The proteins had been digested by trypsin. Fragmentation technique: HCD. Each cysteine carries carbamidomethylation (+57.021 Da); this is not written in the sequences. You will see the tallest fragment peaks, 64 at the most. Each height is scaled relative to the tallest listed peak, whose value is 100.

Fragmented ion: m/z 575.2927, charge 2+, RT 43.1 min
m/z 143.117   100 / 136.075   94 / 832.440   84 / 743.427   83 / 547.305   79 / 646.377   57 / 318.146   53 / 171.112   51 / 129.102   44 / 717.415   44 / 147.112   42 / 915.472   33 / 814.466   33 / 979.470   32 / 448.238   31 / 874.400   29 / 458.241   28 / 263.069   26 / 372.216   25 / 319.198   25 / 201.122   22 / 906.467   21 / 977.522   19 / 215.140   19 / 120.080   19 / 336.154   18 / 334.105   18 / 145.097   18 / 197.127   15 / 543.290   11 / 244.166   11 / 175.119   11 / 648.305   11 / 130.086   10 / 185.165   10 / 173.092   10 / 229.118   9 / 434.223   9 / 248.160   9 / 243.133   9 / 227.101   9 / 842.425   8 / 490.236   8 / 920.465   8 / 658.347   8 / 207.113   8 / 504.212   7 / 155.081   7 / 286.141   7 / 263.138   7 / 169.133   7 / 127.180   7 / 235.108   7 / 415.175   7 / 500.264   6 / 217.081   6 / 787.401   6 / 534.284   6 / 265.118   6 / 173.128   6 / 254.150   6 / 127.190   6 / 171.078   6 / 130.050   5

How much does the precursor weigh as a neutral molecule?
That works out to 1148.571 Da: (m/z − 1.00728) × 2.

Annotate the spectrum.
147.112 y1 +K, 248.160 y2 +T, 319.198 y3 +A, 448.238 y4 +E, 547.305 y5 +V, 646.377 y6 +V, 717.415 y7 +A, 832.440 y8 +D, 979.470 y9 +M(ox), 490.236 y9^2, 171.112 b2 +GL, 318.146 b3 +M(ox), 504.212 b5 +DA, 129.102 y1-H2O, 130.086 y1-NH3, 915.472 y9-CH4SO, 458.241 y9-CH4SO^2, 254.150 b3-CH4SO, 143.117 a2, 543.290 precursor-CH4SO^2, 145.097 AT-CO internal, 155.081 AT-H2O internal, 173.092 AT internal, 201.122 VE-CO internal, 229.118 VE internal, 263.069 M(ox)D internal, 286.141 DAV internal, 334.105 M(ox)DA internal

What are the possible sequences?
* GLM(ox)DAVVEATK - high